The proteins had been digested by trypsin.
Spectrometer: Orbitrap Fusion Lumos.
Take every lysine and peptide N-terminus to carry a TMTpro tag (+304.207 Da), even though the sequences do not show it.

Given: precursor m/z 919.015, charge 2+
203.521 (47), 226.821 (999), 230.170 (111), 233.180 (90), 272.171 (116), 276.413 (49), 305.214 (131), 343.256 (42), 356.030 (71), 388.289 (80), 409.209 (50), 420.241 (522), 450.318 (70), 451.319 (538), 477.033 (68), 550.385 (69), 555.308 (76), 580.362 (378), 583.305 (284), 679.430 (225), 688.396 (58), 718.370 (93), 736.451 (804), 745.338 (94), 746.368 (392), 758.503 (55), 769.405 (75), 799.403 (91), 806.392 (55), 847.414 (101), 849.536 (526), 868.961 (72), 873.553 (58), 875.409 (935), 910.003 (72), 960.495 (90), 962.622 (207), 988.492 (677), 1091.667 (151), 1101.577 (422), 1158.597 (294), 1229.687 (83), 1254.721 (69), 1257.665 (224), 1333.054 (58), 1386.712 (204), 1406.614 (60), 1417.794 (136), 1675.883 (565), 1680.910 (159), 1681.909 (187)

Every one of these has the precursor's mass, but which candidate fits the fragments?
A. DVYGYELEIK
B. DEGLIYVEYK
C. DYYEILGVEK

Answer: C, DYYEILGVEK.

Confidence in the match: secure, 99%
Peak identities: 305.214 (intact tag) | 420.241 (b1+) | 451.319 (y1+) | 555.308 (a2+) | 580.362 (y2+) | 583.305 (b2+) | 679.430 (y3+) | 718.370 (a3+) | 736.451 (y4+) | 746.368 (b3+) | 847.414 (a4+) | 849.536 (y5+) | 875.409 (b4+) | 910.003 (prec-H2O++) | 960.495 (a5+) | 962.622 (y6+) | 988.492 (b5+) | 1091.667 (y7+) | 1101.577 (b6+) | 1158.597 (b7+) | 1254.721 (y8+) | 1257.665 (b8+) | 1386.712 (b9+) | 1417.794 (y9+)